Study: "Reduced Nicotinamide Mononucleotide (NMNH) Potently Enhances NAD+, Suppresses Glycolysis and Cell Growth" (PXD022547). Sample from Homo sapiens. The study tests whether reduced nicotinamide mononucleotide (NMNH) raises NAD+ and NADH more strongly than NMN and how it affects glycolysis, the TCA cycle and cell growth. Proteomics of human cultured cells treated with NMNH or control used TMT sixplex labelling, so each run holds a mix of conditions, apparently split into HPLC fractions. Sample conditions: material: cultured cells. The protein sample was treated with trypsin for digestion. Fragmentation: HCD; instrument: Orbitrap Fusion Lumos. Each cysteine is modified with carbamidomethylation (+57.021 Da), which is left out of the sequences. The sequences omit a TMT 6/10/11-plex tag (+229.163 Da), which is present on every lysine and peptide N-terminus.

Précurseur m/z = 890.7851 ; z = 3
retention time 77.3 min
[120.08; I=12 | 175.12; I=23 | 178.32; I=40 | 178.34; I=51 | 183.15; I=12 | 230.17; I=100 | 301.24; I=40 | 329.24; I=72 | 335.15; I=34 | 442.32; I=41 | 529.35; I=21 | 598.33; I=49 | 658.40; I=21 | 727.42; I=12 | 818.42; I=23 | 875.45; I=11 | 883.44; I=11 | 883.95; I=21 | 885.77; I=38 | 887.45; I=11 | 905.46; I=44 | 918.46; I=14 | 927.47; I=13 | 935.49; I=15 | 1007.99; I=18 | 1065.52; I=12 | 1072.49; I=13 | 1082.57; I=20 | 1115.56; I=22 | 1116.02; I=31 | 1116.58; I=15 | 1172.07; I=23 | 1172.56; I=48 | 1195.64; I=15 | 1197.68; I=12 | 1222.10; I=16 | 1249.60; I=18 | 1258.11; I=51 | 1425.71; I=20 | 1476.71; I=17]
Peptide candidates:
#1 VLSECSPLMNDIFNKECR - confident
Modified residues: only the fixed ones
Chemical formula: C108[13C]8H190N28[15N]2O35S3
Theoretical neutral mass: 2669.3381 Da
Precursor error: -1.7 ppm
Intensity explained: 56%
Protein match: Coatomer subunit beta (COPB1, P53618)
Position in protein: 619-636
Order taken from the database: P7-D11, N14-E16
Fragment annotation: [(120.08, "Imm-F"), (175.12, "y1"), (230.17, "cleaved tag"), (301.24, "a1"), (329.24, "b1"), (335.15, "y2"), (442.32, "b2"), (529.35, "b3"), (598.33, "y7^2"), (658.40, "b4"), (818.42, "b5"), (883.44, "y12^2"), (883.95, "y12^2+i"), (887.45, "b6-18"), (905.46, "b6"), (918.46, "y5-17"), (935.49, "y5"), (1065.52, "y6-17"), (1082.57, "y6"), (1195.64, "y7")]